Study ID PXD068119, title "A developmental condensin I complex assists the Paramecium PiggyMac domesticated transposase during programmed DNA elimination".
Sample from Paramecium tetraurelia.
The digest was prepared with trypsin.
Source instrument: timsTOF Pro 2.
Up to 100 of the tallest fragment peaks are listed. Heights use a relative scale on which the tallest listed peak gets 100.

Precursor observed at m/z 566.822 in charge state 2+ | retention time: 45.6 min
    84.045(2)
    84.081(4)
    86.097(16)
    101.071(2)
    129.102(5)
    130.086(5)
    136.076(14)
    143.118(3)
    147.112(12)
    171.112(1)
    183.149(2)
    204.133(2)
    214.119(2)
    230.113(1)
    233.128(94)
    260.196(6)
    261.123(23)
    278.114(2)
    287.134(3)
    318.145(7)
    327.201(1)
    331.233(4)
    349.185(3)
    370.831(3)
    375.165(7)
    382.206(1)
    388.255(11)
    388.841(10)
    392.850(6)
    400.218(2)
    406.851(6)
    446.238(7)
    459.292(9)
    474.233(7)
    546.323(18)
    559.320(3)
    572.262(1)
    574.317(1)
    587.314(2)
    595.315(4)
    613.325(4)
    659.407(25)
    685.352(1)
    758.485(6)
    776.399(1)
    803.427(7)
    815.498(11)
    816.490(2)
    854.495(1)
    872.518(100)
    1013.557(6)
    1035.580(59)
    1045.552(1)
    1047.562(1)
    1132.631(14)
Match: PYGGVLSAGALK - 99%
Modified residues: none
Elemental formula: C52H85N13O15
Theoretical neutral mass: 1131.6288 Da
Share of listed intensity explained: 85%
Neutral mass: 1131.629 Da
Peak labels:
872.518 y(10)
233.128 a(2)
1035.580 y(11)
659.407 y(7)
261.123 b(2)
546.323 y(6)
86.097 L/I immonium
1132.631 parent
136.076 Y immonium
147.112 y(1)
388.255 y(4)
815.498 y(9)
459.292 y(5)
375.165 b(4)
318.145 b(3)
474.233 b(5)
446.238 a(5)
260.196 y(2)
129.102 y(1)-H2O
130.086 y(1)-NH3
331.233 y(3)
84.081 K-NH3 immonium
559.320 a(6)
287.134 int SAGA
587.314 b(6)
278.114 int YGG
214.119 int GGV
327.201 int GGVL